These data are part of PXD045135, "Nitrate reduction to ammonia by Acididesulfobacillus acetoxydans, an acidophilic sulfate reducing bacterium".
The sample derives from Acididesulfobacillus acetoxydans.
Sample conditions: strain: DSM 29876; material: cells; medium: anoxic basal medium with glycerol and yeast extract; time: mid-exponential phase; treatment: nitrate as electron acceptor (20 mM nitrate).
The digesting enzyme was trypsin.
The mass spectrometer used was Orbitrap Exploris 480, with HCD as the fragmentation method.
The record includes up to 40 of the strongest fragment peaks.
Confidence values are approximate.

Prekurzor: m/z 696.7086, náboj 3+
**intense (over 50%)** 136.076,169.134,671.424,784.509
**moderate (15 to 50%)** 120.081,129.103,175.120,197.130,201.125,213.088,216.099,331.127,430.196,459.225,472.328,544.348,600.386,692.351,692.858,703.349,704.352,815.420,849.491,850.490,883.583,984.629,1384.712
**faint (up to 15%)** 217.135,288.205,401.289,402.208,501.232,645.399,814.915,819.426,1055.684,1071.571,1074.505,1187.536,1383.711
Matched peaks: y1 +R = 175.12, y2 +I = 288.21, y3 +I = 401.29, y4 +A = 472.33, y5 +Q = 600.39, y6 +A = 671.42, y7 +L = 784.51, y8 +V = 883.58, y9 +T = 984.63, b2 +TN = 216.10, b3 +D = 331.13, b4 +V = 430.20, b5 +A = 501.23, internal TV = 201.13
Sequence: TNDVAGDGTTTATVLAQAIIR
Probability: 99%
Modified residues: none; Calculated mass: 2087.0859 Da; Share of listed intensity explained: 45%; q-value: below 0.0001; From protein: Chaperonin GroEL (groEL, A0A8S0XW11); Species: Acididesulfobacillus acetoxydans; Stretches of unproven order: T1-N2, G6-A12